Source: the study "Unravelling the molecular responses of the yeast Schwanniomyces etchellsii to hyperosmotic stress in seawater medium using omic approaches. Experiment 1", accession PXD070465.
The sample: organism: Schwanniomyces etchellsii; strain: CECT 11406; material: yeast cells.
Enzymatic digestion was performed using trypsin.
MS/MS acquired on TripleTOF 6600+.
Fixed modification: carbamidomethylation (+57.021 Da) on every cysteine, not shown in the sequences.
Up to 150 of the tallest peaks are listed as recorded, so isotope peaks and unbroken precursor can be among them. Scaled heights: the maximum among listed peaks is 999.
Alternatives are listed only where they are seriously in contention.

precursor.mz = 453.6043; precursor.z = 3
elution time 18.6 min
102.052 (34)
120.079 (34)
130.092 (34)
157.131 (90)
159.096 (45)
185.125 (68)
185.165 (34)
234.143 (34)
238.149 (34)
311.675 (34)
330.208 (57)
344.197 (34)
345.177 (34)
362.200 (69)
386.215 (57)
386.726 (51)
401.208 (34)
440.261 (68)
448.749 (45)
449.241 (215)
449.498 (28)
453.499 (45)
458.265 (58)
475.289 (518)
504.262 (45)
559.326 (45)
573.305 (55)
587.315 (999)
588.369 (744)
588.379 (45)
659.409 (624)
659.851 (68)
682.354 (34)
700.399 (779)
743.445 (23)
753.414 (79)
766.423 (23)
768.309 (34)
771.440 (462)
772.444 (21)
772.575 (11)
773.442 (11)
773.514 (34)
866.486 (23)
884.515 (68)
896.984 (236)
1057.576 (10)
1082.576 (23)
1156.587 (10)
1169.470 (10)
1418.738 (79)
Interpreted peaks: 234.143 y2, 238.149 y4^2, 330.208 y6^2, 344.197 y3-H2O, 345.177 y3-NH3, 362.200 y3, 386.215 b7^2, 440.261 b4-H2O, 458.265 b4, 475.289 y4, 587.315 b5, 588.369 y5, 659.409 y6, 700.399 b6, 743.445 a7, 753.414 b7-H2O, 771.440 b7, 772.444 b7 M+1, 773.442 b7 M+2, 884.515 b8
Potential peptides:
#1 RLTSELAIIQSK | 99%
Calculated monoisotopic mass: 1357.7929 Da | Mass error: -1.4 ppm | Share of listed intensity explained: 75% | Precursor neutral mass: 1357.791 Da